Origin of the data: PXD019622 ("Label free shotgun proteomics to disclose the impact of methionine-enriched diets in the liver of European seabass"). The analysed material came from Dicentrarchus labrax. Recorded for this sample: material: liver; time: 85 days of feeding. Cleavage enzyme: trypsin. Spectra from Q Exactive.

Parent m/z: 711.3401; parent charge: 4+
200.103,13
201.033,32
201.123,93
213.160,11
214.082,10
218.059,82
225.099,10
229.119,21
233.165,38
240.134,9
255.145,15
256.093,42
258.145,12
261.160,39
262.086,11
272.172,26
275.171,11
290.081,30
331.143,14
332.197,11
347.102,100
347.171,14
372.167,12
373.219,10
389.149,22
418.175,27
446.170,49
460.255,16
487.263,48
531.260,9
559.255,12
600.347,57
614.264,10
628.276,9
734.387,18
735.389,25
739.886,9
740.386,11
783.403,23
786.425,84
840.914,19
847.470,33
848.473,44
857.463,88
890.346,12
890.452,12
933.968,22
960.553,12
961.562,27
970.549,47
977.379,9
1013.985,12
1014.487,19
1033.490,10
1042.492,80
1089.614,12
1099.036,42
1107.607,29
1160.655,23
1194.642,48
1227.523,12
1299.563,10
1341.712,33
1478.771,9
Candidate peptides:
1) SIGC(cam)EVIGC(cam)SVDSHFSHLAWINTPR | 99%
Modified residues: carbamidomethylation on C4 and carbamidomethylation on C9 | Chemical formula: C123H188N36O38S2 | Error: -0.5 ppm | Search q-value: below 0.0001 | Protein: Peroxiredoxin-1 (A0A8C4GTT2) | Protein's organism: Dicentrarchus labrax | Order taken from the database: S1-I2, E5-V6, P24-R25
Labelled peaks: [(272.172, "y2"), (373.219, "y3"), (487.263, "y4"), (600.347, "y5"), (786.425, "y6"), (857.463, "y7"), (970.549, "y8"), (1107.607, "y9"), (1194.642, "y10"), (1341.712, "y11"), (1478.771, "y12"), (739.886, "y12(2+)"), (783.403, "y13(2+)"), (840.914, "y14(2+)"), (890.452, "y15(2+)"), (933.968, "y16(2+)"), (1013.985, "y17(2+)"), (1042.492, "y18(2+)"), (1099.036, "y19(2+)"), (201.123, "b2"), (258.145, "b3"), (418.175, "b4"), (255.145, "y2-17"), (1033.490, "y18-18(2+)"), (240.134, "b3-18"), (628.276, "b6-18"), (213.160, "internal VI"), (218.059, "internal GC(cam)"), (225.099, "internal SH"), (229.119, "internal EV"), (262.086, "internal C(cam)E-28"), (290.081, "internal C(cam)E"), (331.143, "internal IGC(cam)"), (347.102, "internal GC(cam)E"), (372.167, "internal SHF"), (389.149, "internal C(cam)EV"), (446.170, "internal GC(cam)EV"), (740.386, "y12(2+) 13C"), (1014.487, "y17(2+) 13C")]
Another precursor seems to contribute: IFAQIISVC(cam)VAAK, charge 2, m/z 710.41; its peaks: b2 261.160, b3 332.197, b4 460.255, y7 734.387, y8 847.470, y9 960.553